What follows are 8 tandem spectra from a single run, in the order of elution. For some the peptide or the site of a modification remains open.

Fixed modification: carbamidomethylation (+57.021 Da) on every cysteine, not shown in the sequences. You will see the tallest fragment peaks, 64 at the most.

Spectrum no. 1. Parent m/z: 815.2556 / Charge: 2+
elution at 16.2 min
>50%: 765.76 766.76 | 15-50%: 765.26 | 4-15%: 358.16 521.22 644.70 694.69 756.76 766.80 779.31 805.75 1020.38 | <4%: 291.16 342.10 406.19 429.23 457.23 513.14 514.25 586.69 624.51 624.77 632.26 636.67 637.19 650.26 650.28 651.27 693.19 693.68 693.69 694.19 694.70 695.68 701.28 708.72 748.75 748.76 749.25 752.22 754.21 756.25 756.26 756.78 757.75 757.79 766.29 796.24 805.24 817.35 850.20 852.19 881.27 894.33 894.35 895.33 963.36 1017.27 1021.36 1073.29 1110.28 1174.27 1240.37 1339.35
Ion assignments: no assignments
Candidate: unknown
Precursor neutral mass: 1628.497 Da

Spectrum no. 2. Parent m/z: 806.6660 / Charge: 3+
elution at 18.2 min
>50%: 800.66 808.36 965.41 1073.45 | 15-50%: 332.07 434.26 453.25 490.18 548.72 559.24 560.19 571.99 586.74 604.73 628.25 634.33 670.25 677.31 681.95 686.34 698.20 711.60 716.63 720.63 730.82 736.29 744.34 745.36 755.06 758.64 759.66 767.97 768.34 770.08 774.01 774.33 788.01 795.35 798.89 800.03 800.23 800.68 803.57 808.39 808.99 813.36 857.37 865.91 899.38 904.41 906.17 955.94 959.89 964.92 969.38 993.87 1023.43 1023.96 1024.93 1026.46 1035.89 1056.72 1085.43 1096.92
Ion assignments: 434.26 is y4, 559.24 is y10++, 813.36 is y14++, 964.92 is y17++ +TDS, 758.64 is y20+++ +ETD, 490.18 is b5, 586.74 is b11++, 1023.96 is y19-H3PO4++, 774.01 is parent-H3PO4+++, 800.66 is parent-H2O+++
Candidate: GSETDTDSEIHESAS[Phospho]DKDSLSK
Posterior probability: 60%
Close rivals: GSETDTDSEIHES[Phospho]ASDKDSLSK (prob. 25%)
The site of the modification is ambiguous.
Species: Homo sapiens
Precursor neutral mass: 2416.976 Da

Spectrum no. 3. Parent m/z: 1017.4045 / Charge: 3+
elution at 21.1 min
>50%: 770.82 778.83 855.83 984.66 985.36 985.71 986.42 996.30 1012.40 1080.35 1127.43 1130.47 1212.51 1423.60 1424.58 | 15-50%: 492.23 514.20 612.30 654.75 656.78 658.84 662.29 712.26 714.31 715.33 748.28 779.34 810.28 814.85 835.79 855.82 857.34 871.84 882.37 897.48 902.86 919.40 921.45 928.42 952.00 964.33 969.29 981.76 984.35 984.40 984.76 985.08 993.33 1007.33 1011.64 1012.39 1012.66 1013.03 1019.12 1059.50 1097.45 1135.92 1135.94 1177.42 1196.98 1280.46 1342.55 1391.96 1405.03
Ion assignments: 993.33 is y8, 1080.35 is y9 +S, 654.75 is y11++ +ID, 712.26 is y12++ +D, 855.82 is y15++ +SEA, 1212.51 is b12, 714.31 is b15++ +GAS, 778.83 is b16++ +E, 871.84 is b18++ +AD, 928.42 is b19++ +I, 1130.47 is b23++, 1280.46 is b25++ +GY[Phospho], 662.29 is b14-NH3++, 919.40 is b19-H2O++, 984.76 is parent-H3PO4+++
Candidate: ASHPTAESSSEQGASEADIDSDSGY[Phospho]CSPK
Posterior probability: 40%
Close rivals: ASHPTAESSSEQGASEADIDSDSGYCS[Phospho]PK (prob. 35%); ASHPTAESSSEQGASEADIDSDS[Phospho]GYCSPK (prob. 10%)
The site of the modification is ambiguous.
Species: Homo sapiens
Precursor neutral mass: 3049.192 Da

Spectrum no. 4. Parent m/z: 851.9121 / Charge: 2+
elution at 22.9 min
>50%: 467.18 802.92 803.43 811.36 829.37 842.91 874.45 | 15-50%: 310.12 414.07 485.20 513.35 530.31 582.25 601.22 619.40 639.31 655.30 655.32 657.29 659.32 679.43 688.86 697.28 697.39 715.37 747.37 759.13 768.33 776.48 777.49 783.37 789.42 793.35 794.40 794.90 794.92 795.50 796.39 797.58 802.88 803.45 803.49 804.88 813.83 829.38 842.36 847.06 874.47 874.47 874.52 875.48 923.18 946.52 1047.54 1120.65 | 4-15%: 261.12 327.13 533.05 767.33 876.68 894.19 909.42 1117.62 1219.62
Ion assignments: 513.35 is y4, 874.45 is y7 +PPS[Phospho], 688.86 is y13++, 794.40 is y15++ +PN, 327.13 is b3 +DPN, 485.20 is b5 +SA, 657.29 is b7 +TA, 829.37 is b9 +TA, 679.43 is y6-H3PO4, 776.48 is y7-H3PO4, 1120.65 is y11-H3PO4, 467.18 is b5-H2O, 811.36 is b9-H2O, 802.92 is parent-H3PO4++, 842.91 is parent-H2O++, 794.90 is y15++ iso1, 803.43 is parent-H3PO4++ iso1
Candidate: DPNSATATAPPS[Phospho]PLKR
Posterior probability: 90%
Monoisotopic mass: 1701.8087 Da
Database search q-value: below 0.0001
Species: Homo sapiens
Precursor neutral mass: 1701.810 Da

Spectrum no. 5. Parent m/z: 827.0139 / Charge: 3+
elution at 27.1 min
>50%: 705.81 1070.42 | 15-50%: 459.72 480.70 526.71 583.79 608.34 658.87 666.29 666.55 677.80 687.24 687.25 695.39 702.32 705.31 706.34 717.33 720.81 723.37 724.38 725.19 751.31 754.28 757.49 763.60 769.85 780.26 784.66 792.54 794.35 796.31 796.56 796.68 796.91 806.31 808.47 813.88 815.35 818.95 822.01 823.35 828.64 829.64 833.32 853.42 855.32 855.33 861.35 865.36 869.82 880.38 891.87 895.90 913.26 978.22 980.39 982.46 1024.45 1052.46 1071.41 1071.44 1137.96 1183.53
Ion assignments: 723.37 is y7, 1183.53 is y11, 705.31 is y13++ +PE, 855.33 is b7, 1070.42 is b9 +SQ, 706.34 is y7-NH3, 526.71 is b9-H2O++, 869.82 is b15-H2O++, 794.35 is parent-H3PO4+++
Candidate: SRSES[Phospho]DLSQPESDEEGYALSGR
Posterior probability: 25%
Close rivals: S[Phospho]RSESDLSQPESDEEGYALSGR (prob. 20%); SRS[Phospho]ESDLSQPESDEEGYALSGR (prob. 15%)
The site of the modification is ambiguous.
Precursor neutral mass: 2478.020 Da

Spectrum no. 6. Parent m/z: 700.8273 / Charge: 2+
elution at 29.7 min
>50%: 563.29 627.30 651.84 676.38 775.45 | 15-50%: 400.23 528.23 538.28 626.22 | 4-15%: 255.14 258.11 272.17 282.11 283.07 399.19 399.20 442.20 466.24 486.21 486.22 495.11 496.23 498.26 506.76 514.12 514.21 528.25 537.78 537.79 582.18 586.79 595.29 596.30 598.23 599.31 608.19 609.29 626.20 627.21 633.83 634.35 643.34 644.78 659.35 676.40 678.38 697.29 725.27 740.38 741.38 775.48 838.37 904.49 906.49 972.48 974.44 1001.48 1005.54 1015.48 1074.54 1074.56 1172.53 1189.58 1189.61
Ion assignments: 272.17 is y2 +PR, 400.23 is y3 +Q, 563.29 is y4 +Y, 676.38 is y5 +I, 775.45 is y6 +V, 904.49 is y7 +E, 1005.54 is y8 +T, 1172.53 is y9 +S[Phospho], 626.20 is b5, 725.27 is b6 +V, 838.37 is b7 +I, 255.14 is y2-NH3, 659.35 is y5-NH3, 1074.56 is y9-H3PO4, 537.78 is y9-H3PO4++, 1189.58 is y10-H3PO4, 595.29 is y10-H3PO4++, 399.19 is b4-H3PO4, 528.23 is b5-H3PO4, 608.19 is b5-H2O, 627.30 is b6-H3PO4, 740.38 is b7-H3PO4, 697.29 is a6, 651.84 is parent-H3PO4++
Candidate: IDS[Phospho]TEVIYQPR
Posterior probability: 98%
Monoisotopic mass: 1399.6385 Da
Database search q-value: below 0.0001
Species: Homo sapiens
Precursor neutral mass: 1399.640 Da

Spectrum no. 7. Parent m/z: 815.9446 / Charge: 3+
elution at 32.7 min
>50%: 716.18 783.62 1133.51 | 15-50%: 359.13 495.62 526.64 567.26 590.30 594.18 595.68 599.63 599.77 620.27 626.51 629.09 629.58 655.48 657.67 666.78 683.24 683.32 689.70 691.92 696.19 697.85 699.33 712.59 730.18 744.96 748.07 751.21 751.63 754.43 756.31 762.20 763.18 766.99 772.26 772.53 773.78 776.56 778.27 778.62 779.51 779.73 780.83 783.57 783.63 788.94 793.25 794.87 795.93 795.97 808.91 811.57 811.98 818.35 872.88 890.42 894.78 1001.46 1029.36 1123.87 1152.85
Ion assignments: no assignments
Candidate: none found
Precursor neutral mass: 2444.812 Da

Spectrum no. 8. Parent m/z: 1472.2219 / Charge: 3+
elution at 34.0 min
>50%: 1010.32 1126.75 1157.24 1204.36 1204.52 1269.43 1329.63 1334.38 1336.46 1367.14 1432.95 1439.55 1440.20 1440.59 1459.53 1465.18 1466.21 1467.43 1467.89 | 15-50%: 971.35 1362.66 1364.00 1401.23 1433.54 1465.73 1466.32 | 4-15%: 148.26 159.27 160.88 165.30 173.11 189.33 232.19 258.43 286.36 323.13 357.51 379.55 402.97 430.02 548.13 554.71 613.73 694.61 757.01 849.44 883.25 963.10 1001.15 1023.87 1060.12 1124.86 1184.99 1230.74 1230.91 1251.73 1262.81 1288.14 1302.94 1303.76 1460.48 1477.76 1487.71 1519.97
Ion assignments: no assignments
Candidate: no reliable match
Precursor neutral mass: 4413.644 Da

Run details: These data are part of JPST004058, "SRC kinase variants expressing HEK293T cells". Origin (species): Homo sapiens. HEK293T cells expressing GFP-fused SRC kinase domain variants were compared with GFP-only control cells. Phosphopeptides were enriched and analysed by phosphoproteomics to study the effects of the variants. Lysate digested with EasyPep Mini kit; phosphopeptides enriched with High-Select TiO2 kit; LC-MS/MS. Sample conditions: strain: HEK293T; material: cell lysate; extract: TiO2 phosphopeptide enrichment; genotype: GFP only (control). Digestion enzyme: trypsin.